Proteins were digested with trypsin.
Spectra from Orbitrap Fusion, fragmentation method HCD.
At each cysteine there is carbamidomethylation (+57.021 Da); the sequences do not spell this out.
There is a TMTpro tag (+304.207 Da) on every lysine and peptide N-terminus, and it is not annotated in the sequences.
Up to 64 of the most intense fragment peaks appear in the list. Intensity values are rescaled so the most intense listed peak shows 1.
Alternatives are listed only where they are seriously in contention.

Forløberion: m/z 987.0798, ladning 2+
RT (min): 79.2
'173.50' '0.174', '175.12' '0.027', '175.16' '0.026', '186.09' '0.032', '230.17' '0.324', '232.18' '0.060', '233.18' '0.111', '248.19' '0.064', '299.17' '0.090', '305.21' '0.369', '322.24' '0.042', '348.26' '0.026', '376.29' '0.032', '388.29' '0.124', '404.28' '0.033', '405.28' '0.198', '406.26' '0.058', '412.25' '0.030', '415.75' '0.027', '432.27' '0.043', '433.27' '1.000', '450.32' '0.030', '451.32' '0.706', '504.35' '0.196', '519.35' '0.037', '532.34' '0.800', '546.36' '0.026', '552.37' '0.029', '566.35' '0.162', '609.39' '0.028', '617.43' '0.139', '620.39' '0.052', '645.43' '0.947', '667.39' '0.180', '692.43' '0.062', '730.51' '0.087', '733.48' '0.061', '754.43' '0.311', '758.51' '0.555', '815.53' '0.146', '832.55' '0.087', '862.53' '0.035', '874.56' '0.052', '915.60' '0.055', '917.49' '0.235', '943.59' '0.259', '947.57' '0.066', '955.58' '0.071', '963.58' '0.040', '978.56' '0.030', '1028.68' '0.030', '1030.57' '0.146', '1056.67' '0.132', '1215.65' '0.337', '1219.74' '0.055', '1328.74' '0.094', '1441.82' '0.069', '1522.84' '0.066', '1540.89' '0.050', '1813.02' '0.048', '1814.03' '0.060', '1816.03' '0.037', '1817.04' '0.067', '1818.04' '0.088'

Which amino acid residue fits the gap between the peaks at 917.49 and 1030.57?
The two peaks differ by 113.08; this matches leucine or isoleucine (L/I), residue mass 113.08.

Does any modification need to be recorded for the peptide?
The answer is no.

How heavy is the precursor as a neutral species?
1972.145 Da, where the mass equals 2 times (m/z − 1.00728).

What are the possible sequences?
  QVLIGQLYSTDK - 99%

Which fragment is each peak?
y1 +K 451.32; y2 +D 566.35; y3 +T 667.39; y4 +S 754.43; y5 +Y 917.49; y6 +L 1030.57; y8 +GQ 1215.65; y9 +I 1328.74; y10 +L 1441.82; y11 +V 1540.89; b1 +Q 433.27; b2 +V 532.34; b3 +L 645.43; b4 +I 758.51; b5 +G 815.53; b6 +Q 943.59; b7 +L 1056.67; b8 +Y 1219.74; b11 +STD 1522.84; a1 405.28; a2 504.35; a3 617.43; a4 730.51; a6 915.60; a7 1028.68; parent-NH3++ 978.56; GQ internal 186.09; IGQ internal 299.17; LIGQ internal 412.25; whole tag 305.21

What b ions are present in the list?
b1, b2, b3, b4, b5, b6, b7, b8 and b11.